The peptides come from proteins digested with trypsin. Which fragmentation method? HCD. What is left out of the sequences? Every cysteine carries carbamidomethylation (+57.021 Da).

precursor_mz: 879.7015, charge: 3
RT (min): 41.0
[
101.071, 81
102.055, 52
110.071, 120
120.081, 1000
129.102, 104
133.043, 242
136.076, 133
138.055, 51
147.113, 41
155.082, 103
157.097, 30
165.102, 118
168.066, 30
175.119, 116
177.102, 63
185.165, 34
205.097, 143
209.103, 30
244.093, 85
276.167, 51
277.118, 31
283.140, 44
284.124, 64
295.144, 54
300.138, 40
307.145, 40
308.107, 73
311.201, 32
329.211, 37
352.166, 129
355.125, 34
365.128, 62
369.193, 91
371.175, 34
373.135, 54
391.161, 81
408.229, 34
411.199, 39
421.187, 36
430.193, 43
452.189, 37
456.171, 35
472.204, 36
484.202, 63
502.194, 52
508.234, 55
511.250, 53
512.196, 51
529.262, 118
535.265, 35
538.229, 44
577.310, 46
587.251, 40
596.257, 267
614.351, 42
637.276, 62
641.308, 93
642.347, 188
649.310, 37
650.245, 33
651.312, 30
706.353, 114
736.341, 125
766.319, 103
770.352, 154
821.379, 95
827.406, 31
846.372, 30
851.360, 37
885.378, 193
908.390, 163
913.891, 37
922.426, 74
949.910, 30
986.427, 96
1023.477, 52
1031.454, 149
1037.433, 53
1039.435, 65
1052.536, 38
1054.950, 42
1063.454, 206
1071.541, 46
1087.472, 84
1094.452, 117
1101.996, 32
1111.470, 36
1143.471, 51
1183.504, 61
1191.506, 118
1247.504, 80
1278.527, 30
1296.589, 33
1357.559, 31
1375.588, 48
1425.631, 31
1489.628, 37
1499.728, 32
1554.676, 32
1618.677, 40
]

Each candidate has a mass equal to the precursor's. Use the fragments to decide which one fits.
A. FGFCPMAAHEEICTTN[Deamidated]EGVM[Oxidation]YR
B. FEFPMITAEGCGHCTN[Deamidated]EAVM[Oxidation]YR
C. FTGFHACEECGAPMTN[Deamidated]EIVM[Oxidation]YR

Final answer: A, FGFCPMAAHEEICTTN[Deamidated]EGVM[Oxidation]YR.

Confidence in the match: 0.99
Interpreted peaks:
102.055	imm(E)
110.071	imm(H)
120.081	imm(F)
133.043	imm(C(cam))
136.076	imm(Y)
175.119	y1
177.102	a2
205.097	b2
300.138	internal PMA
352.166	b3
365.128	internal GFC
371.175	internal PMAA
484.202	a4
508.234	internal PMAAH
512.196	b4
577.310	y5-CH4SO
637.276	internal PMAAHE
641.308	y5
706.353	y6-CH4SO
770.352	y6
821.379	y7-CH4SO
885.378	y7
913.891	y15^2
922.426	y8-CH4SO
986.427	y8
1023.477	y9-CH4SO
1031.454	y18-CH4SO^2
1054.950	y18-NH3^2
1063.454	y18^2
1087.472	y9
1111.470	y19-CH4SO^2
1143.471	y19^2
1183.504	y10-CH4SO
1247.504	y10
1296.589	y11-CH4SO
1425.631	y12-CH4SO
1489.628	y12
1554.676	y13-CH4SO
1618.677	y13